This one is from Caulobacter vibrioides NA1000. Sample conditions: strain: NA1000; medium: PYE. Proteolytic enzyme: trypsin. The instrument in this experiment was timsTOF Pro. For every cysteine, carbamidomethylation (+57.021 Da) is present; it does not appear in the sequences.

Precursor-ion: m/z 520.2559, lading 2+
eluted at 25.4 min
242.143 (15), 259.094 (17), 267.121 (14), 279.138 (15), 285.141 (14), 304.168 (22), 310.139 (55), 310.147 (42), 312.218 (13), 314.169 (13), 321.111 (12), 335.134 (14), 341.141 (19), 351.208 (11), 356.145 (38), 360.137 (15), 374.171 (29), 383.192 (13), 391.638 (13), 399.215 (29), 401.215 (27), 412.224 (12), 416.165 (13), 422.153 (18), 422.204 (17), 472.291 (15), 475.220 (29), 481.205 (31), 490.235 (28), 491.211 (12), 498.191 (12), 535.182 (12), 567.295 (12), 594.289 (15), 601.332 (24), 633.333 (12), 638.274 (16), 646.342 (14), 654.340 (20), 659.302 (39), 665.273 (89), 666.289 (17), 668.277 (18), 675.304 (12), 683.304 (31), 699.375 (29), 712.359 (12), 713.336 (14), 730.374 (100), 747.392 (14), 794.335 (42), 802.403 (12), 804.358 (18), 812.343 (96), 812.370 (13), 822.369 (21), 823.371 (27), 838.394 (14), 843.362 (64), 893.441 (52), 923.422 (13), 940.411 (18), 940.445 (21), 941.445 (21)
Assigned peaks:
310.139 → y2
665.273 → y5
812.343 → y6
940.445 → y7
472.291 → b4
601.332 → b5
730.374 → b6
893.441 → b7
422.153 → y3-NH3
794.335 → y6-H2O
712.359 → b6-H2O
356.145 → internal PEE
374.171 → internal FPE
941.445 → y7 isotope
Best match: VKFPEEYQ
Certainty: confident, 99%
Mods: none
Calculated mass: 1038.5022 Da
Share of listed intensity explained: 39%
Backbone bonds with an ion: 7 of 7
From protein: Trigger factor (tig, B8GX17)
Precursor neutral mass: 1038.497 Da
Peptide ends: one end was not made by the enzyme
Order taken from the database: none